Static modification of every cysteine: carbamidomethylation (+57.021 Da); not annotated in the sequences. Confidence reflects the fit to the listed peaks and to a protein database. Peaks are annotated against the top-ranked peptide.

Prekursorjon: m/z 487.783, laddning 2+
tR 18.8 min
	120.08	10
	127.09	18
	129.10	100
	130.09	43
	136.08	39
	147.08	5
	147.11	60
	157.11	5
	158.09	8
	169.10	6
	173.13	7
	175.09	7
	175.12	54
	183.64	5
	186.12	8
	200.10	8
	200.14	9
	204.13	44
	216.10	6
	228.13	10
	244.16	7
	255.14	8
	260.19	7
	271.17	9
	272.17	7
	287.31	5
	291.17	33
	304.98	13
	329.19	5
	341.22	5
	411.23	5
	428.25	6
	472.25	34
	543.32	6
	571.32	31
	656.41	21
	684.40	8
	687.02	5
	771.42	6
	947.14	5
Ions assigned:
129.10,y1-H2O
147.11,y1
204.13,y2
130.09,y1-NH3
472.25,b4
291.17,y3
571.32,b5
656.41,a6
186.12,y2-H2O
684.40,b6
771.42,b7
543.32,a5
Candidate: RVSEVLSGK
Probability: 99%
Formula: C41H75N13O14
Theoretical neutral mass: 973.5556 Da
Explained intensity: 58%
Bonds covered: 5 of 8
Protein match: Ubiquitin carboxyl-terminal hydrolase 26 (Usp26, Q99MX1)
Position in protein: 607-615
Neutral mass: 973.551 Da
Order not shown by the fragments: R1-E4

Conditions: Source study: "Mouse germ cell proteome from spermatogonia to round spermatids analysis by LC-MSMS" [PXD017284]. The sample material stems from Mus musculus. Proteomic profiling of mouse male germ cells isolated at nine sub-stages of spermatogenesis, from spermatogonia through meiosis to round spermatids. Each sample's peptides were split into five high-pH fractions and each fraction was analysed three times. Recorded for this sample: material: male germ cells; fraction: fraction 3. The digesting enzyme was trypsin. Fragment spectra were generated by HCD and measured on Q Exactive HF.